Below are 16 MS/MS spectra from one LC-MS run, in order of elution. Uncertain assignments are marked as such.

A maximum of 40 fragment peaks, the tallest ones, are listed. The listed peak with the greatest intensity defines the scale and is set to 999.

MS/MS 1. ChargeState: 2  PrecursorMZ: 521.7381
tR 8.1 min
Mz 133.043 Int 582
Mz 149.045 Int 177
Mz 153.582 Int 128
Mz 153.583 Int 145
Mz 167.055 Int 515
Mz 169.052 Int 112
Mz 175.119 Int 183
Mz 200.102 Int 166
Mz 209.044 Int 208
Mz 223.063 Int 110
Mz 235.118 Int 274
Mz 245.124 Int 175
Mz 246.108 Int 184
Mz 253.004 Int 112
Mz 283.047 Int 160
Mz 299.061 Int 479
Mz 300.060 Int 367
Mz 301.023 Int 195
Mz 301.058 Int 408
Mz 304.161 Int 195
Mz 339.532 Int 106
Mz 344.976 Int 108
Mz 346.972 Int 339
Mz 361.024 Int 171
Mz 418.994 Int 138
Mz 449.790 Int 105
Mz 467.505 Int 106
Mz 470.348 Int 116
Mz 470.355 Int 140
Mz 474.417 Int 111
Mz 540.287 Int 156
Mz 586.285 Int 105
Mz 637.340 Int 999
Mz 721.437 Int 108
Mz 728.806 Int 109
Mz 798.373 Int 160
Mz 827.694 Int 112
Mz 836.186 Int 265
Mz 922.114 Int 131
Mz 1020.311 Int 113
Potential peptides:
  SGTC(+57.02)PHVER, probability 99%
Elemental formula: C41H67N15O15S; Mass error: -4.3 ppm; Protein: Uncharacterized protein (KsCSTR_28180, Q1Q0T5); Taxon: Kuenenia stuttgartiensis; Residues whose order the peaks leave open: S1-T3, H6-V7
Peak labels: {"637.340": "y5", "133.043": "immonium C(cam)", "304.161": "y2", "246.108": "b3", "175.119": "y1", "540.287": "y4"}

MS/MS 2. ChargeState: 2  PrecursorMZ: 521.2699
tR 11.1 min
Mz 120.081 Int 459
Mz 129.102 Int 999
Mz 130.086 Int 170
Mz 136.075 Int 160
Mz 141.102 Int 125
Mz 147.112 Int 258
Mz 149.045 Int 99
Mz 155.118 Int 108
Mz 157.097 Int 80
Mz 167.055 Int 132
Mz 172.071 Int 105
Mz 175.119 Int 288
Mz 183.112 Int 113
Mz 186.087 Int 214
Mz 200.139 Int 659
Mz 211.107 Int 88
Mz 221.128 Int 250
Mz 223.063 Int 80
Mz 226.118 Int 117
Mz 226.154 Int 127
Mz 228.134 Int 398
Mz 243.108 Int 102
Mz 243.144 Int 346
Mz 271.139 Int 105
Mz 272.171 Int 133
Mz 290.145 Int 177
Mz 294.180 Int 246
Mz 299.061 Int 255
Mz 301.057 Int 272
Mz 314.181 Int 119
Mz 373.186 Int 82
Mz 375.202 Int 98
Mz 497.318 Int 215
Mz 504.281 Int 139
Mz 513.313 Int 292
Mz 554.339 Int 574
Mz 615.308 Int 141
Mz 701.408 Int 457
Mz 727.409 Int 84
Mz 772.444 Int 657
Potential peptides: unidentified

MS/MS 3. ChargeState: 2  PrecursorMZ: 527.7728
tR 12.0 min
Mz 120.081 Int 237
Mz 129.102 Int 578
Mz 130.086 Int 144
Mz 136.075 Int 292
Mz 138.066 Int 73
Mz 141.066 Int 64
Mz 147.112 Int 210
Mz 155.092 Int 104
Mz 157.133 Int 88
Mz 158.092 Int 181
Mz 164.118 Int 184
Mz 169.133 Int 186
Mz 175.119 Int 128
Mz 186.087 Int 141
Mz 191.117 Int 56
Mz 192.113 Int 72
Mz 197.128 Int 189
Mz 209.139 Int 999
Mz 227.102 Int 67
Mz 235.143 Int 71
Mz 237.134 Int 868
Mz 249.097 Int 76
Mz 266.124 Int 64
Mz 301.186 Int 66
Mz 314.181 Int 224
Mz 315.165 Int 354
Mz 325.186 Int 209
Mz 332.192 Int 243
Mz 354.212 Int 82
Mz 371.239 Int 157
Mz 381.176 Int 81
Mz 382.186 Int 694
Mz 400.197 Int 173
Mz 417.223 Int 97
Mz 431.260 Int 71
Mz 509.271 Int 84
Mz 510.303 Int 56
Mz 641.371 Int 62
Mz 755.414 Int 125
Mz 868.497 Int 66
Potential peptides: unidentified

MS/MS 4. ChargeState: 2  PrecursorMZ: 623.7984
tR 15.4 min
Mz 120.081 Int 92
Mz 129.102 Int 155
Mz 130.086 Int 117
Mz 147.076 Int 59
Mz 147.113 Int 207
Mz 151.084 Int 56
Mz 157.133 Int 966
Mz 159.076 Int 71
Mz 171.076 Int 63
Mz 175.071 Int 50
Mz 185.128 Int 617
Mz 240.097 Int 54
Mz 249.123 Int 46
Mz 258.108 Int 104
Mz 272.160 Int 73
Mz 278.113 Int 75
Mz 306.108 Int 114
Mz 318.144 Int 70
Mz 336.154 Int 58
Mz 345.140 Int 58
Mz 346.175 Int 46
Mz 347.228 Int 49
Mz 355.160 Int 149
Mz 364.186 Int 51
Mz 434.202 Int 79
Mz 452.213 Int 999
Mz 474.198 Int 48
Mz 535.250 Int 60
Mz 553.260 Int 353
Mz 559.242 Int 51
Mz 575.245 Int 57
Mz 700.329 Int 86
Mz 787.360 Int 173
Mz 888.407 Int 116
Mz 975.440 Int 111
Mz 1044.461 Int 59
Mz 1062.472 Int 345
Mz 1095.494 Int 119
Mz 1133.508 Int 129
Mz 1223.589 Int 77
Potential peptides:
  IAEIC(+57.02)LC(+57.02)DPR, probability 45%
Peak labels: {"157.133": "a2", "185.128": "b2", "1062.472": "y8", "1133.508": "y9", "975.440": "b8", "1044.461": "y8-H2O"}

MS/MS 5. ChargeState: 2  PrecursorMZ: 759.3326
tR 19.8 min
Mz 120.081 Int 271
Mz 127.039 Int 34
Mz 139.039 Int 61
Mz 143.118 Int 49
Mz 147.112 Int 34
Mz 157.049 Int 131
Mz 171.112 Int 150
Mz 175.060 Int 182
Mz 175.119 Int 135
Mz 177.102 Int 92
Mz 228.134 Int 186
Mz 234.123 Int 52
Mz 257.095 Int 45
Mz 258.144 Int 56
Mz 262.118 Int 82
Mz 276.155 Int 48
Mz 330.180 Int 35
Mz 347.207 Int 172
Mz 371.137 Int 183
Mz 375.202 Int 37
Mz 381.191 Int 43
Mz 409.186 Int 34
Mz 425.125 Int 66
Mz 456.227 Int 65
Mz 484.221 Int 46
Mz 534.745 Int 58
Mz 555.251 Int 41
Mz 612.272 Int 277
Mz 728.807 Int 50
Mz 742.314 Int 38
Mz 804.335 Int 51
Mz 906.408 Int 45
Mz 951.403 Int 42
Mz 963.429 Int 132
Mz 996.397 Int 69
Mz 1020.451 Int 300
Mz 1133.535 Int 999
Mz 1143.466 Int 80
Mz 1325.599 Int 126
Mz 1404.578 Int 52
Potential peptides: unassigned

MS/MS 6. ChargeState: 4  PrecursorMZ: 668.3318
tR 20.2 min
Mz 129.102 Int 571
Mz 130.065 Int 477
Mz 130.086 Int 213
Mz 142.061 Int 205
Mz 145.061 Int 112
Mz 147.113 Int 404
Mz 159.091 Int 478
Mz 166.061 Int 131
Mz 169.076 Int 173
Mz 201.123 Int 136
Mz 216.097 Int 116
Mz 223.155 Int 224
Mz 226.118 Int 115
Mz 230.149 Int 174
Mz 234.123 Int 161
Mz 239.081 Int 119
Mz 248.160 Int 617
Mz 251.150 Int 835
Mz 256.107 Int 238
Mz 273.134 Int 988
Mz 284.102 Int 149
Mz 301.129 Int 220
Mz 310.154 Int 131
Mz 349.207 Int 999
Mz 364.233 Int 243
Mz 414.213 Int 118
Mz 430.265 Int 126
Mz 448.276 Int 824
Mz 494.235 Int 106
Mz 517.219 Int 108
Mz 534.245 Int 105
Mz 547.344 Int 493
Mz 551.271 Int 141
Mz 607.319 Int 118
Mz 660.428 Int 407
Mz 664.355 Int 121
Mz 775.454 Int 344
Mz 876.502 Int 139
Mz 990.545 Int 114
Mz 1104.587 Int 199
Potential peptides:
  NWLHLQDGSGSQDKNNTDLVVTTK, probability 99%
Elemental formula: C113H180N34O41; Mass error: -2.4 ppm; Protein: Exported protein (KsCSTR_37890, Q1Q637); Taxon: Kuenenia stuttgartiensis; Residues whose order the peaks leave open: N1-W2, Q6-K14
Peak labels: {"349.207": "y3", "273.134": "a2", "251.150": "internal-LH", "448.276": "y4", "248.160": "y2", "129.102": "y1-H2O", "547.344": "y5", "159.091": "immonium W", "660.428": "y6", "147.113": "y1", "775.454": "y7", "364.233": "internal-LHL", "223.155": "internal-LH-CO", "301.129": "b2", "130.086": "y1-NH3", "1104.587": "y10", "230.149": "y2-H2O", "284.102": "b2-NH3", "551.271": "b4", "876.502": "y8", "201.123": "internal-VT", "430.265": "y4-H2O", "664.355": "b5", "414.213": "b3", "216.097": "internal-SQ", "990.545": "y9", "145.061": "internal-GS", "494.235": "internal-HLQD", "534.245": "b4-NH3"}

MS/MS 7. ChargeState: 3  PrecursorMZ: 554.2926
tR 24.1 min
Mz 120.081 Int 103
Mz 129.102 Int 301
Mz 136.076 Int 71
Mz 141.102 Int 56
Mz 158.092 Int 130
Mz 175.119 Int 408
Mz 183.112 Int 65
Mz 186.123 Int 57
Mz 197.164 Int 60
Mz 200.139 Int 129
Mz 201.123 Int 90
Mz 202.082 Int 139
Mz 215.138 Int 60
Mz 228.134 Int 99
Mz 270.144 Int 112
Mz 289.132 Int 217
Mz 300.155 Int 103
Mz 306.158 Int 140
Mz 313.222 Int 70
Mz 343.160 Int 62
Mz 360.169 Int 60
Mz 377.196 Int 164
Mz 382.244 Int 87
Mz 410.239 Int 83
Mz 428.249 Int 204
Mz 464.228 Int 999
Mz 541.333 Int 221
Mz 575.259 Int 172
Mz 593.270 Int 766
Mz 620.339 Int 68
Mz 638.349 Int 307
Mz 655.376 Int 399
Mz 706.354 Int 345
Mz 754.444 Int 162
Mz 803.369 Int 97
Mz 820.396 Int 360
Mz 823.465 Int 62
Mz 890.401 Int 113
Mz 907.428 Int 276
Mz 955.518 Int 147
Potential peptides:
  KLADLNVSNLESAMR, probability 98%
Elemental formula: C69H121N21O24S; Mass error: -3.3 ppm; Protein: Large ribosomal subunit protein uL11 (rplK, Q1Q132); Taxon: Kuenenia stuttgartiensis; Residues whose order the peaks leave open: K1-A3
Peak labels: {"464.228": "y4", "593.270": "y5", "175.119": "y1", "655.376": "b6", "820.396": "y7", "706.354": "y6", "638.349": "b6-NH3", "907.428": "y8", "541.333": "b5", "289.132": "y2-NH3", "428.249": "b4", "575.259": "y5-H2O", "377.196": "y3", "754.444": "b7", "955.518": "b9", "306.158": "y2", "202.082": "internal-SN", "158.092": "y1-NH3", "200.139": "internal-LN-CO", "890.401": "y8-NH3", "300.155": "internal-LAD", "228.134": "internal-LN", "803.369": "y7-NH3", "410.239": "b4-H2O", "313.222": "b3", "823.465": "b8-H2O", "343.160": "internal-DLN", "360.169": "y3-NH3"}

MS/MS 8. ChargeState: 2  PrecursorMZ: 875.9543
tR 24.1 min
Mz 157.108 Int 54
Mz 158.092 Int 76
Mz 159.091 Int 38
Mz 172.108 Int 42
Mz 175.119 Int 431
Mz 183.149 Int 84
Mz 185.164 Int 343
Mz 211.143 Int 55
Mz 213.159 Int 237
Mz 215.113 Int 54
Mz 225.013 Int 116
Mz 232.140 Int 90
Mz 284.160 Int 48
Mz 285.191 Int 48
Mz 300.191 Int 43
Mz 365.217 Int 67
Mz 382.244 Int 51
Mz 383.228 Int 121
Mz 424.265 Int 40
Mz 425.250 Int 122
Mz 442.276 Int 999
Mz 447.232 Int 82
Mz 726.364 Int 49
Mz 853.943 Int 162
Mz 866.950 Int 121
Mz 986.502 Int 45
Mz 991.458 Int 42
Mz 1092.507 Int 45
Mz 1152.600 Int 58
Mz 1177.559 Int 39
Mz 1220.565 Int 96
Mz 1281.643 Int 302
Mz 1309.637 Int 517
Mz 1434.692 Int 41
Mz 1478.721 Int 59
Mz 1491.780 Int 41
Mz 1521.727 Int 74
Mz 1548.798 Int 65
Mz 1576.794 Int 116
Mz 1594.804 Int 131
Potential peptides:
  RVVSIGSTVADEM(+15.99)KSR, probability 30%
Peak labels: {"442.276": "b4", "1309.637": "y12", "175.119": "y1", "1594.804": "y15", "425.250": "b4-NH3", "866.950": "precursor-H2O++", "1576.794": "b15", "158.092": "y1-NH3", "1548.798": "a15", "1478.721": "y14-NH3", "157.108": "y1-H2O", "300.191": "internal-VSI", "424.265": "b4-H2O"}

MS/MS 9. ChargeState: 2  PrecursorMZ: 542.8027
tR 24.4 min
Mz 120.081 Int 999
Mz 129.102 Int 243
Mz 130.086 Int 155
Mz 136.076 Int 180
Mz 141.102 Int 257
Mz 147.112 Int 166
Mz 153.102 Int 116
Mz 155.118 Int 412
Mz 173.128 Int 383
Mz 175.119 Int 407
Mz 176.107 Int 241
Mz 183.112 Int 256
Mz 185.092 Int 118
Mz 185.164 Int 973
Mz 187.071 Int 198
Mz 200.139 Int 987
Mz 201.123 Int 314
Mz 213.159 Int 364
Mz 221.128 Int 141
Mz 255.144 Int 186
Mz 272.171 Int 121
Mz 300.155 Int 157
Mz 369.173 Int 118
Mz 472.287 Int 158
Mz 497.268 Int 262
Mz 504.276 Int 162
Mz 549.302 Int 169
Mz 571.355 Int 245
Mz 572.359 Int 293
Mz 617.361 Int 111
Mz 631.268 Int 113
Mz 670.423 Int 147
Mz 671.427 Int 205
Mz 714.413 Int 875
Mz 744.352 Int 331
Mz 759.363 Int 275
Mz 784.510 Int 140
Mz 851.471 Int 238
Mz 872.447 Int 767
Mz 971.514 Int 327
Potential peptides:
  VIISVPDGER, probability 55%
Peak labels: {"185.164": "a2", "872.447": "y8", "175.119": "y1", "213.159": "b2", "759.363": "y7"}

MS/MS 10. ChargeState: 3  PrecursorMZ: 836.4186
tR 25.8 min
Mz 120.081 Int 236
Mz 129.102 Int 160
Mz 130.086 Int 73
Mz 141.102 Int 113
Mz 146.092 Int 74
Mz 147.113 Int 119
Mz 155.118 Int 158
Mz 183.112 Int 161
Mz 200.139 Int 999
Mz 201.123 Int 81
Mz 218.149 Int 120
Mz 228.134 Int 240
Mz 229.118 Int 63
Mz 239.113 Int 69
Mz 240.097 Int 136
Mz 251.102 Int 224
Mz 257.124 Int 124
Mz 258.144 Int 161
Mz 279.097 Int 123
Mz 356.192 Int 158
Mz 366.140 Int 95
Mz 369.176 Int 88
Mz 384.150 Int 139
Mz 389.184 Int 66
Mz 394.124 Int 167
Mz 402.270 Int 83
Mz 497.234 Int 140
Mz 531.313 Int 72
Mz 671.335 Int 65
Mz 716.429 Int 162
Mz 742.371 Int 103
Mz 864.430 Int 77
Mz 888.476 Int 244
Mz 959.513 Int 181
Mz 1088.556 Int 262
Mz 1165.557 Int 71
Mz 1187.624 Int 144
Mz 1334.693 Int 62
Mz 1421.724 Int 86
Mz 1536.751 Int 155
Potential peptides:
  NIQQSGLMVDSFVEAGDGKEALAK, probability 99%
Elemental formula: C107H175N29O38S; Mass error: -1.3 ppm; Protein: Chemotaxis protein CheY-like protein (cheY, Q1PXM5); Taxon: Kuenenia stuttgartiensis; Residues whose order the peaks leave open: N1-I2, Q4-V9, G16-D17, G18-K19, A21-L22
Peak labels: {"200.139": "a2", "1088.556": "y11", "888.476": "y9", "228.134": "b2", "120.081": "immonium F", "959.513": "y10", "716.429": "y7", "258.144": "internal-KE", "129.102": "y1-H2O", "356.192": "b3", "1536.751": "y15", "1187.624": "y12", "257.124": "internal-QQ", "218.149": "y2", "147.113": "y1", "1421.724": "y14", "402.270": "y4", "201.123": "y2-NH3", "130.086": "y1-NH3", "531.313": "y5", "389.184": "internal-SGLM", "229.118": "internal-VE", "1334.693": "y13"}

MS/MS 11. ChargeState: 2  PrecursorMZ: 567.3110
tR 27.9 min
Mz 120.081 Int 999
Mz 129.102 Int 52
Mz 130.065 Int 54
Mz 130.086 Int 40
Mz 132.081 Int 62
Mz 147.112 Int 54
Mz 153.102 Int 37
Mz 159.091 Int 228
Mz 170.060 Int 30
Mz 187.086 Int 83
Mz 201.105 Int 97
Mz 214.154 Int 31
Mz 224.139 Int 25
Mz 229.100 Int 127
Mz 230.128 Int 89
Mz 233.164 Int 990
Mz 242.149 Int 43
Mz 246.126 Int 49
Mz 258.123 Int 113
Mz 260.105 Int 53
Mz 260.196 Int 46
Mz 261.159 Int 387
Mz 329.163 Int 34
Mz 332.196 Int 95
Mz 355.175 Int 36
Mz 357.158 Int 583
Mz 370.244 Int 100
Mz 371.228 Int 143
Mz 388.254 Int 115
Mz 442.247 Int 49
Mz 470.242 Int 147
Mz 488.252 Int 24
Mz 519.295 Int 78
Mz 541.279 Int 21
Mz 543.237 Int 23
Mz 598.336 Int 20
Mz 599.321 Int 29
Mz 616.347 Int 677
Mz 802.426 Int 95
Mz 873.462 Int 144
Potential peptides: unidentified

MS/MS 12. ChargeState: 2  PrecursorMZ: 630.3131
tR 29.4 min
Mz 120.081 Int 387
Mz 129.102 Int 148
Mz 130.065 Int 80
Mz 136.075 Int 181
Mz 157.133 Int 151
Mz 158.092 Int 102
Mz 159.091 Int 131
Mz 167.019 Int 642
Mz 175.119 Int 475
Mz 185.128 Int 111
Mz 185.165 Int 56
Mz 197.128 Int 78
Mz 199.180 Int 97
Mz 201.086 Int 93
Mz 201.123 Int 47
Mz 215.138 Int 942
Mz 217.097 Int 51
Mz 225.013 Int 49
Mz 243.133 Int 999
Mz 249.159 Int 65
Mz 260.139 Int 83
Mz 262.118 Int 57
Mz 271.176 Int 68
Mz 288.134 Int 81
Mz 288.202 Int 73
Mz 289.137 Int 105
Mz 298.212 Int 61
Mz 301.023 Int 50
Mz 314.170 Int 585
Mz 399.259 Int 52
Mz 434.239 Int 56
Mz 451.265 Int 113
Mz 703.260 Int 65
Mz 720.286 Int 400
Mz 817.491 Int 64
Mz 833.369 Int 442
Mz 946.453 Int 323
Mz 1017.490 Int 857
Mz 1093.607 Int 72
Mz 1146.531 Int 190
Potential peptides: not identified

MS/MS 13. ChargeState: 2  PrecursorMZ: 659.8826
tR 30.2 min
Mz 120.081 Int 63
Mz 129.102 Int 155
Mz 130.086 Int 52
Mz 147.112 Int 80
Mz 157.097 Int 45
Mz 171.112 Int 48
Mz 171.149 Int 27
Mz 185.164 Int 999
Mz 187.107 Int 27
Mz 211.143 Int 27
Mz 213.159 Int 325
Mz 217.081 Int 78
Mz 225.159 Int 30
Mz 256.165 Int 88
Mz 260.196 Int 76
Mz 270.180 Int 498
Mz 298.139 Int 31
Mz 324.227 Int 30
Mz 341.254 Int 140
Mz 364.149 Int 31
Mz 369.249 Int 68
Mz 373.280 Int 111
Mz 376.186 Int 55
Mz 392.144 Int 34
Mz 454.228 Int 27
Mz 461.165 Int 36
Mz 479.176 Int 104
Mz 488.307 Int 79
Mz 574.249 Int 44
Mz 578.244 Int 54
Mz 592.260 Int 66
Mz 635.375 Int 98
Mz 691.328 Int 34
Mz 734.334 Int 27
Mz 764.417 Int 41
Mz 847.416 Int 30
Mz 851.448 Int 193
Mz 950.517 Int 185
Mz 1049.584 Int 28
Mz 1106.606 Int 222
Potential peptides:
  VIGVVSEFDLLK, probability 99%
Elemental formula: C62H103N13O18; Mass error: -2.8 ppm; Residues whose order the peaks leave open: V1-I2
Peak labels: {"185.164": "a2", "270.180": "b3", "213.159": "b2", "1106.606": "y10", "851.448": "y7", "950.517": "y8", "129.102": "y1-H2O", "341.254": "a4", "373.280": "y3", "479.176": "internal-SEFD", "635.375": "y5", "256.165": "internal-GVV", "147.112": "y1", "488.307": "y4", "217.081": "internal-SE", "260.196": "y2", "369.249": "b4", "120.081": "immonium F", "376.186": "internal-FDL", "130.086": "y1-NH3", "171.112": "internal-IG", "157.097": "internal-GV", "764.417": "y6", "392.144": "internal-EFD", "364.149": "internal-SEF", "1049.584": "y9", "187.107": "internal-VS"}

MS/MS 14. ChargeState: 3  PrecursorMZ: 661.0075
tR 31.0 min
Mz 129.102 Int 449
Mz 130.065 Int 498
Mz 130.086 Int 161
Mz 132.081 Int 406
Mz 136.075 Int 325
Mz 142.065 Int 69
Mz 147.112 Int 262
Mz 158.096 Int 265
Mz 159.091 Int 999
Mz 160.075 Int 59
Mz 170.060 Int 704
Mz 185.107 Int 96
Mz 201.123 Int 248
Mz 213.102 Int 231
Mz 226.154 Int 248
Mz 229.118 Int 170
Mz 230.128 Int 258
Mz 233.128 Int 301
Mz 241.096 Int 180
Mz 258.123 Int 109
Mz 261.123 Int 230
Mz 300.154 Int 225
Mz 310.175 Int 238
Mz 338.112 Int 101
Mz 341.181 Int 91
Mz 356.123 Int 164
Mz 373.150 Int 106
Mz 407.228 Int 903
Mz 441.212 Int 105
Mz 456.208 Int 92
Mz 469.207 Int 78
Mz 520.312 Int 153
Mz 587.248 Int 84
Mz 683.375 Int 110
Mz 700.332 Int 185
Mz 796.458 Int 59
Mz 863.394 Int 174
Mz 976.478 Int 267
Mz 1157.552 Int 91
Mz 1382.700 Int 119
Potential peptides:
  WADILPKDDMLYLPYK, probability 99%
Elemental formula: C95H141N19O25S; Mass error: -3.0 ppm; Protein: Hypothetical (Triheme) protein (KsCSTR_28140, Q1Q0T9); Taxon: Kuenenia stuttgartiensis; Residues whose order the peaks leave open: W1-A2, P6-K7, D8-M10
Peak labels: {"159.091": "immonium W", "407.228": "y3", "129.102": "y1-H2O", "136.075": "immonium Y", "233.128": "internal-PY-CO", "147.112": "y1", "230.128": "a2", "201.123": "internal-DI-CO", "226.154": "internal-PK", "310.175": "y2", "261.123": "internal-PY", "300.154": "internal-ADI", "700.332": "internal-PKDDML", "229.118": "internal-DI", "130.086": "y1-NH3", "520.312": "y4", "1382.700": "y11", "683.375": "y5", "258.123": "b2", "373.150": "b3", "456.208": "internal-PKDD", "1157.552": "y9", "341.181": "internal-PKD", "587.248": "internal-PKDDM", "796.458": "y6"}

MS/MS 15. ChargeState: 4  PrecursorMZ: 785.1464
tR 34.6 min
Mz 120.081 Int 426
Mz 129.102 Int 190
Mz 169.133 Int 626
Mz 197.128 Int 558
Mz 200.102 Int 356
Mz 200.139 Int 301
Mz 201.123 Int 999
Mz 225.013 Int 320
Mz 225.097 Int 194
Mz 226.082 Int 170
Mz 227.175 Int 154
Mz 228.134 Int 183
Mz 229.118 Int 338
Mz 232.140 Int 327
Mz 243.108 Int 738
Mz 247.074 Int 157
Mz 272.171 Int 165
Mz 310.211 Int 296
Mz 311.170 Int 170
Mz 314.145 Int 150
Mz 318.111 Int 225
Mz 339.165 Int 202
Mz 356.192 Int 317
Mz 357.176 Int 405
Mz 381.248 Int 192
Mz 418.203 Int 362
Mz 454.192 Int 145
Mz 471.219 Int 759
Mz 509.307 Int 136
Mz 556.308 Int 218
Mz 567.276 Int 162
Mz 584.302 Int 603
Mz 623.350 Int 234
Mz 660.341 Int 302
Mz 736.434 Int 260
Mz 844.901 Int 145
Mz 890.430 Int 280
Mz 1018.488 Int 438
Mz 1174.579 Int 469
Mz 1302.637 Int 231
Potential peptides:
  DIQNIPVLAQNIMDAAQQGVQTENKGEGR, probability 90%
Elemental formula: C130H217N41O47S; Mass error: -0.2 ppm; Protein: Uncharacterized protein (KSMBR1_2702, Q1Q0F8); Taxon: Kuenenia stuttgartiensis; Residues whose order the peaks leave open: D1-I2, P6-Q17, G19-V20, T22-E23, N24-K25, G26-E27, G28-R29
Peak labels: {"201.123": "a2", "471.219": "b4", "243.108": "internal-QN", "169.133": "internal-PV-CO", "584.302": "b5", "197.128": "internal-PV", "1174.579": "y11", "1018.488": "y9", "357.176": "b3", "418.203": "y4", "200.102": "internal-AQ", "229.118": "b2", "232.140": "y2", "356.192": "internal-IQN", "660.341": "y6", "200.139": "internal-NI-CO", "310.211": "internal-IPV", "890.430": "y8", "623.350": "internal-PVLAQN", "1302.637": "y12", "318.111": "internal-MDA", "556.308": "a5", "339.165": "b3-H2O", "381.248": "internal-PVLA", "228.134": "internal-NI", "567.276": "b5-NH3", "247.074": "internal-MD", "314.145": "internal-AQN", "454.192": "b4-NH3", "509.307": "internal-PVLAQ"}

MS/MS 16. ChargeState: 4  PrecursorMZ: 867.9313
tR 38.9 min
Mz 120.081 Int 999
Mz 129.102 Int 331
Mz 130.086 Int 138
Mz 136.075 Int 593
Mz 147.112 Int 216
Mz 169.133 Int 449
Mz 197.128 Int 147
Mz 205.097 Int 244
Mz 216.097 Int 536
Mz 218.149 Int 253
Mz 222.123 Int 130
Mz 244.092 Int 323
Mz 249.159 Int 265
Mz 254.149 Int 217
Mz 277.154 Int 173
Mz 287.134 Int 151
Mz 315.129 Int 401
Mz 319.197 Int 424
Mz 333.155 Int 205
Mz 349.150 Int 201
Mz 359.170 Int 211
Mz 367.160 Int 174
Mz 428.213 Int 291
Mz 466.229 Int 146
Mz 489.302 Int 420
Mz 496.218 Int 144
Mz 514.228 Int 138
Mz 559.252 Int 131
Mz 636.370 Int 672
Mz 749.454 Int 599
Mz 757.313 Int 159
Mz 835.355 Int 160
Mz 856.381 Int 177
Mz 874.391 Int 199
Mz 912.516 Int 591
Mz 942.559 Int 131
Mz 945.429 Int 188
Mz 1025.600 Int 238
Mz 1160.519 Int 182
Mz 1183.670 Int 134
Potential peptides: no confident match

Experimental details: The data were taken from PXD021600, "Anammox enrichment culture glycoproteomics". Organisms in this study: Candidatus Kuenenia stuttgartensis and Candidatus Brocadia sapporoensis. Proteolysis was carried out with trypsin. The mass spectrometer used was Q Exactive, with HCD as the fragmentation method.